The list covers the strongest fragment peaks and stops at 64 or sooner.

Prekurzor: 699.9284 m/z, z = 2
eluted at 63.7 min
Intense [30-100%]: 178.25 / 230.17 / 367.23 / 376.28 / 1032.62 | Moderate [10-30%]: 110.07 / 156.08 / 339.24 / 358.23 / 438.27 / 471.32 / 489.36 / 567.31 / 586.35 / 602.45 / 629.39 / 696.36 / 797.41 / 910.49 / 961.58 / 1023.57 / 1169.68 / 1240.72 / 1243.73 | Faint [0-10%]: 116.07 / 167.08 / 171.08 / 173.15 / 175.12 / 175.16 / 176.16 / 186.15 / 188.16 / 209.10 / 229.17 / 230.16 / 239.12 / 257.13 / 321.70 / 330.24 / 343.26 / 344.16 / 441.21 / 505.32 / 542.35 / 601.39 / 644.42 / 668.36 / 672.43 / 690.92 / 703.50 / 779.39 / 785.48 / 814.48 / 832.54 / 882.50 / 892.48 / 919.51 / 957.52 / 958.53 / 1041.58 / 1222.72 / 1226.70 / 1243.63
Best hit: (tmt)-HAEETLIK(tmt) [secure]
Modified residues: a TMT 6/10/11-plex tag on the N-terminus and a TMT 6/10/11-plex tag on K8; Chemical formula: C57[13C]8H109N13[15N]2O18; Intensity explained: 56%; Backbone bonds with an ion: 7 of 7; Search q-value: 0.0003; Source protein: Probable D-serine dehydratase (dsdA, Q24WR0); Protein positions: 129-136; Organism: Desulfitobacterium hafniense
Ion assignments: 230.17 (tag ion), 376.28 (y1), 367.23 (b1), 1032.62 (y7), 110.07 (imm H), 910.49 (b6), 696.36 (b4), 961.58 (y6), 339.24 (a1), 567.31 (b3), 489.36 (y2), 797.41 (b5), 1023.57 (b7), 438.27 (b2), 602.45 (y3), 703.50 (y4), 832.54 (y5), 779.39 (b5-H2O), 668.36 (a4), 892.48 (b6-H2O), 882.50 (a6), 690.92 (precursor-H2O(2+))

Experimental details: This one is from Desulfitobacterium hafniense DCB-2. The sample: strain: DCB-2; material: cells; extract: OFF-Gel peptide fraction; fraction: 05. The sample was digested using trypsin. Spectra were recorded on Orbitrap Fusion Lumos using HCD fragmentation.